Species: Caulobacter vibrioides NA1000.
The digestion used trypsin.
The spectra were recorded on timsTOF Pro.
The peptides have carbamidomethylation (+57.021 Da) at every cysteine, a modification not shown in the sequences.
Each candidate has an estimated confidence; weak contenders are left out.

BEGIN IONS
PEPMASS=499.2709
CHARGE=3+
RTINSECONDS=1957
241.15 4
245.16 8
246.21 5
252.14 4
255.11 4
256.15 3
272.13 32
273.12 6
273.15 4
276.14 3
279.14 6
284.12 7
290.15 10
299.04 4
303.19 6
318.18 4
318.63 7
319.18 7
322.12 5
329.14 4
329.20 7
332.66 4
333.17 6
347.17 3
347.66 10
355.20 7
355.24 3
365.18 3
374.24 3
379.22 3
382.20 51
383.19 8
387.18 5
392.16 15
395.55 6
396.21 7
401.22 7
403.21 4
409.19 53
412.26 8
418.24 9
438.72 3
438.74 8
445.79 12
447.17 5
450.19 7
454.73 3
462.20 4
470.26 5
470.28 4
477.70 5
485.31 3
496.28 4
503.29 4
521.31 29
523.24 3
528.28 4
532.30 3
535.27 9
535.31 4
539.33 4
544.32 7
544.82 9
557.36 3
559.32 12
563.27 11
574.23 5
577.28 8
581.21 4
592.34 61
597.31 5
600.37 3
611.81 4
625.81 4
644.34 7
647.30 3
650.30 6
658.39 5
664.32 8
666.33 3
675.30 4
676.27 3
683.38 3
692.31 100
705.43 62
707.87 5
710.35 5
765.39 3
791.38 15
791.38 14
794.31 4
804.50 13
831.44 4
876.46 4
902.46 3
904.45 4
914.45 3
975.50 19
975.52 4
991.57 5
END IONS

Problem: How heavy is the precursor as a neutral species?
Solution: Result 1494.791 Da; calc: (m/z − 1.00728) × 3.

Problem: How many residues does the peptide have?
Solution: It has 14 residues.

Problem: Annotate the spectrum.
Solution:
374.24 y4
521.31 y5 +F
592.34 y6 +A
705.43 y7 +L
804.50 y8 +V
544.32 y11++ +PGE
272.13 b2 +DR
409.19 b3 +H
563.27 b5 +PG
692.31 b6 +E
791.38 b7 +V
904.45 b8 +L
975.50 b9 +A
597.31 b11++ +FA
625.81 b12++ +G
535.31 y11-H2O++
255.11 b2-NH3
392.16 b3-NH3
675.30 b6-NH3
387.18 b7-H2O++
535.27 a5
664.32 a6
876.46 a8
284.12 int(PGE)
290.15 int(AFA)
347.17 int(AFAG)
496.28 int(PGEVL)
544.82 y11++ 13C

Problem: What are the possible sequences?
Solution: DRHPGEVLAFAGVK, 99%

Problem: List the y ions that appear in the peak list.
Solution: y4, y5, y6, y7, y8 and y11.